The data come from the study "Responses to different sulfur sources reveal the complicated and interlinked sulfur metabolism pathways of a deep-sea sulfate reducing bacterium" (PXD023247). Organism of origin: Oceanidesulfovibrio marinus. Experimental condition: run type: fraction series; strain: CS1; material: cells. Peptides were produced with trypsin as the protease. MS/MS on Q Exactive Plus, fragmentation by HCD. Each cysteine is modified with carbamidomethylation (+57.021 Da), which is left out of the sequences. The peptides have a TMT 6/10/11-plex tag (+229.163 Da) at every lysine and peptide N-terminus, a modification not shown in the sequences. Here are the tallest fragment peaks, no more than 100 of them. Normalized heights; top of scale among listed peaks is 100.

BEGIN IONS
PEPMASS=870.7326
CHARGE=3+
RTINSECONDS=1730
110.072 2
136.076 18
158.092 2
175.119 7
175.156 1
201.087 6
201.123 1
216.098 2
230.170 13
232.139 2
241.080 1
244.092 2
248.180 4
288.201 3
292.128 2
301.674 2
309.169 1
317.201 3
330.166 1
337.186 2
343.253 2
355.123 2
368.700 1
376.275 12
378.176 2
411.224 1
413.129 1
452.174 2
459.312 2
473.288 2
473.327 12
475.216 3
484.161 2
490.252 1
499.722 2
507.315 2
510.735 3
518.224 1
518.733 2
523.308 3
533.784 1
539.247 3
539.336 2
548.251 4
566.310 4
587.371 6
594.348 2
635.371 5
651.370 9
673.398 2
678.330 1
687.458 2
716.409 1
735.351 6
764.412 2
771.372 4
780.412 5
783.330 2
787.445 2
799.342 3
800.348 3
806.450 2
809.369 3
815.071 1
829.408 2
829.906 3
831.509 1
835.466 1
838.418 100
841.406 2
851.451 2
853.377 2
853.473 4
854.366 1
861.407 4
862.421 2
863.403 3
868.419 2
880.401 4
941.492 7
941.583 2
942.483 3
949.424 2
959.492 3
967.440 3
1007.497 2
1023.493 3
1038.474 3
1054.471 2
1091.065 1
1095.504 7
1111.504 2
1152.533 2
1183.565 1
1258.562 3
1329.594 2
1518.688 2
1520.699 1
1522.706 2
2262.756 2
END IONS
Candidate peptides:
#1 MESTMASAGYAEEGDAEGAM(ox)K, 99%
Modifications: oxidation on M20
Monoisotopic mass: 2609.1701 Da
Precursor mass error: +2.2 ppm
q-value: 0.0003
Measured neutral mass: 2609.176 Da
Residues whose order the peaks leave open: M1-E2, S3-T4, G14-D15
Fragment assignments: y1 (376.275) | y2 (523.308) | y3 (594.348) | y4 (651.370) | y5 (780.412) | y6 (851.451) | y8 (1023.493) | y9 (1152.533) | b2 (490.252) | b4 (678.330) | b5 (809.369) | b6 (880.401) | b7 (967.440) | b8 (1038.474) | b9 (1095.504) | b10 (1258.562) | b11 (1329.594) | y2-CH4SO (459.312) | y4-CH4SO (587.371) | y5-CH4SO (716.409) | y6-CH4SO (787.445) | y8-CH4SO (959.492) | b7-H2O (949.424) | int(SAG) (216.098) | int(GDA) (244.092) | int(AGY) (292.128) | imm. Y (136.076) | whole tag (230.170)